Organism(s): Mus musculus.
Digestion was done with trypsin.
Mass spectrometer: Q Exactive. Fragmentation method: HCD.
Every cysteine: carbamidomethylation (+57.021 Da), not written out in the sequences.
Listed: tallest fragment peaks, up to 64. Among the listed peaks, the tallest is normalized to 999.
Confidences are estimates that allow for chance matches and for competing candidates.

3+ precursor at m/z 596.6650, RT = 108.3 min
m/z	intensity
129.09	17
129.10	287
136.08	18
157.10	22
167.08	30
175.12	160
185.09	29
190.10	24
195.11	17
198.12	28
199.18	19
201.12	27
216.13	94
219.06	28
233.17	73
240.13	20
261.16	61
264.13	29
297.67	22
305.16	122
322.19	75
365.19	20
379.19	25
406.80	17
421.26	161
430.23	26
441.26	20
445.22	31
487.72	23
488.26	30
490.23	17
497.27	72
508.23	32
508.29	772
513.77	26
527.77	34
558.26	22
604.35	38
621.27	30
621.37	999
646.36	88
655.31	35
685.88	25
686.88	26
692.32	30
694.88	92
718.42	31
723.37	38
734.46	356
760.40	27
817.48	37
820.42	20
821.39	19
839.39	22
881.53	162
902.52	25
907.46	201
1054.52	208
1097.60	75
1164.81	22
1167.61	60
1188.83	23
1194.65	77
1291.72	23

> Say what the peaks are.
y1 +R: 175.12
y2 +F: 322.19
y3 +V: 421.26
y4 +S: 508.29
y5 +L: 621.37
y6 +L: 734.46
y7 +F: 881.53
y9 +SE: 1097.60
y10 +P: 1194.65
y11 +P: 1291.72
y11++: 646.36
y12++ +P: 694.88
b2 +SK: 216.13
b3++ +P: 157.10
b5 +SP: 497.27
b6++ +P: 297.67
b9 +PSE: 907.46
b10 +F: 1054.52
b10++: 527.77
b11 +L: 1167.61
y2-NH3: 305.16
y5-NH3: 604.35
y12-H2O++: 685.88
b2-H2O: 198.12
b5-H2O++: 240.13
b8-H2O: 760.40
b9-H2O++: 445.22
internal-PS-H2O: 167.08
internal-PS: 185.09
internal-PP: 195.11
internal-LS: 201.12
internal-FL-CO: 233.17
internal-FL: 261.16
internal-PPSEF: 558.26
internal-PPPSEF: 655.31

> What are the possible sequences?
- SKPSPPPSEFLLSVFR (0.95)

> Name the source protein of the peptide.
Glyco-gag polyprotein (A0A068F126), residues 45 to 60.